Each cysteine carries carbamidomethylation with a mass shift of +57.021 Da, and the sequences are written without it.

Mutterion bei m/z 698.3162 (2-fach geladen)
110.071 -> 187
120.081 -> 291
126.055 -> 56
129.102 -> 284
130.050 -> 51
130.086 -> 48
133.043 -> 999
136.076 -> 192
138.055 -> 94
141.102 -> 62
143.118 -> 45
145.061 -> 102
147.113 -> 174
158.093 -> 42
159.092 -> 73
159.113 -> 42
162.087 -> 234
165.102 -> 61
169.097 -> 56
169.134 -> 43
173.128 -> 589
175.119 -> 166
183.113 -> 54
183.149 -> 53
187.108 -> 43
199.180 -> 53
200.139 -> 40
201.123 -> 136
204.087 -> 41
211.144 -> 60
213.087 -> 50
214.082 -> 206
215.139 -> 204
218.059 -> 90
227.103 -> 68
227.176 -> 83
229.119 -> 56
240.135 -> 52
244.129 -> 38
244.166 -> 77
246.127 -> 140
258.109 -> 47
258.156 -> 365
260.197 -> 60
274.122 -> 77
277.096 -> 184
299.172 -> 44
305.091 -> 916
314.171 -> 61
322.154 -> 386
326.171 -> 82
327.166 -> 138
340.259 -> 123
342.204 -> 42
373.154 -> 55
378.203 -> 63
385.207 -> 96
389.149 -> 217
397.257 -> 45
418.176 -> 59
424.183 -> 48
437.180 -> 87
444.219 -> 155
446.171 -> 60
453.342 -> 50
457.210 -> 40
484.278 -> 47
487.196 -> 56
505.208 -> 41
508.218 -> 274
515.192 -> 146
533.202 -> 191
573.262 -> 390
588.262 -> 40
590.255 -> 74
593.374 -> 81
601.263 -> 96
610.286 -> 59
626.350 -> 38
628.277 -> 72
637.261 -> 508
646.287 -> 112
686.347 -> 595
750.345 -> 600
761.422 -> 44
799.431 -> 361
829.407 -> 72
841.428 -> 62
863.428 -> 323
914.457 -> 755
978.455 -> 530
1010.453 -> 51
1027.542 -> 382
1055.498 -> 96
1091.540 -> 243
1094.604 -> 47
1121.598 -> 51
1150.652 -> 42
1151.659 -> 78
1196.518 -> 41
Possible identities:
1) SGCLDLLEADM(ox)R [0.99]
Precursor error: +0.6 ppm; Share of listed intensity explained: 60%; Source protein: Regulator of G-protein signaling 9-binding protein (RGS9BP, Q8MJG0); Protein positions: 83-94; Organism: Bos taurus; Measured neutral mass: 1394.618 Da; Peptide ends: one end was not made by the enzyme; Residues the ladder does not order: S1-G2
Peak assignments:
133.043  immonium C(cam)
145.061  b2
158.093  y1-17
175.119  y1
258.156  y2-64
277.096  a3
305.091  b3
314.171  int LEA
322.154  y2
342.204  int LDL
389.149  int CLD
418.176  b4
437.180  y3
444.219  y4-64
446.171  int GCLD
505.208  a5
508.218  y4
515.192  b5-18
533.202  b5
573.262  y5-64
628.277  b6-18
637.261  y5
646.287  b6
686.347  y6-64
750.345  y6
799.431  y7-64
863.428  y7
914.457  y8-64
978.455  y8
1027.542  y9-64
1091.540  y9

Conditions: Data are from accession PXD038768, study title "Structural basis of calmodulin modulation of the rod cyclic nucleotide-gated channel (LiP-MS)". Sample from Bos taurus. The sample: material: rod outer segment membranes. The enzyme used for digestion was trypsin. Note that the data were acquired on Orbitrap Exploris 480 with HCD fragmentation.